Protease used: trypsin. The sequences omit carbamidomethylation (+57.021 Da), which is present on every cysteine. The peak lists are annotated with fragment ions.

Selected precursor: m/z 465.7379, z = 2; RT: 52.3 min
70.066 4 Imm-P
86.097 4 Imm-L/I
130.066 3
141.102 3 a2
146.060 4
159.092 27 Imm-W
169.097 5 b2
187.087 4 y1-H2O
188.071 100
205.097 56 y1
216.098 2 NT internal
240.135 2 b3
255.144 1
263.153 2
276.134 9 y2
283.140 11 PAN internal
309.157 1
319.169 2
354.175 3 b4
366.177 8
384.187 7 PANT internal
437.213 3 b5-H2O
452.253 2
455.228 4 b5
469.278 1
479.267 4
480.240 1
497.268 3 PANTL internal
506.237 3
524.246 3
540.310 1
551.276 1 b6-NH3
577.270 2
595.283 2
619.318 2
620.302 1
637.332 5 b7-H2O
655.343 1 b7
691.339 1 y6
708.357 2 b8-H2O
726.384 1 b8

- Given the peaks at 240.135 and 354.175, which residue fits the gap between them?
  The spacing comes out at 114.040. That corresponds to asparagine (N), residue mass 114.043.

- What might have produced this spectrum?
    APANTLSAW (confidence 99%)

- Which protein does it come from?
  Glucose-6-phosphate isomerase (SMACR_00816, A0A8S9A3C7), residues 2 to 10.

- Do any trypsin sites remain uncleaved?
  None.

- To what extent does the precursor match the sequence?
  The theoretical m/z is 465.7376, which gives an error of +0.6 ppm.

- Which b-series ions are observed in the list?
  b2, b3, b4, b5, b7 and b8.